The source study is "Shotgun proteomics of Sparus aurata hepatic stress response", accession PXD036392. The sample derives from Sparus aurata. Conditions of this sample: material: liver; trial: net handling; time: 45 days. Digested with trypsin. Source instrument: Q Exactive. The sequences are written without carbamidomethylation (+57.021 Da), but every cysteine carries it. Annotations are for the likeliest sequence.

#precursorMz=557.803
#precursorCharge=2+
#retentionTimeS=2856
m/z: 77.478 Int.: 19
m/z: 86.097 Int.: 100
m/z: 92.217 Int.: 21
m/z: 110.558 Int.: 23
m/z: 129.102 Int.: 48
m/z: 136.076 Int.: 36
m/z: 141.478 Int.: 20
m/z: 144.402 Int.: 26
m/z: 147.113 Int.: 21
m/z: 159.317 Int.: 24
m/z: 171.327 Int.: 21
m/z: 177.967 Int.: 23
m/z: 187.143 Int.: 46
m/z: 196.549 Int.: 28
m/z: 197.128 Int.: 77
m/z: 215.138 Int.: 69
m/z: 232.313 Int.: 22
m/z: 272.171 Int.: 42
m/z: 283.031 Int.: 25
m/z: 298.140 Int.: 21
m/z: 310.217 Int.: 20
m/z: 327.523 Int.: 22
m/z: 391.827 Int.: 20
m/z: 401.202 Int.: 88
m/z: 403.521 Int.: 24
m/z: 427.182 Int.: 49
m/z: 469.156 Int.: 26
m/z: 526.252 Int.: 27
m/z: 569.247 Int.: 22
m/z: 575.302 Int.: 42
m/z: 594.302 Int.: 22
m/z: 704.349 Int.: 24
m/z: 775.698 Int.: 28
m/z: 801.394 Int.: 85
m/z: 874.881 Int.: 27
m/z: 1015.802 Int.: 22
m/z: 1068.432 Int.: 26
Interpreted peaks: 86.097 = Imm-L/I; 129.102 = y1-H2O+; 147.113 = y1+; 187.143 = a2+; 197.128 = b2-H2O+; 215.138 = b2+; 298.140 = int PEA; 401.202 = y7++; 427.182 = int PEAE; 526.252 = int PEAEV; 575.302 = y5+; 704.349 = y6+; 801.394 = y7+
Proposed sequence: LTVPEAEVEK [almost certain, 99%]
Modifications: none | Formula: C49H83N11O18 | Theoretical neutral mass: 1113.5918 Da | Protein: Bifunctional glutamate/proline--tRNA ligase (EPRS1, A0A671YUF6) | Protein's organism: Sparus aurata | Observed mass: 1113.591 Da | Order not shown by the fragments: L1-T2, A6-E9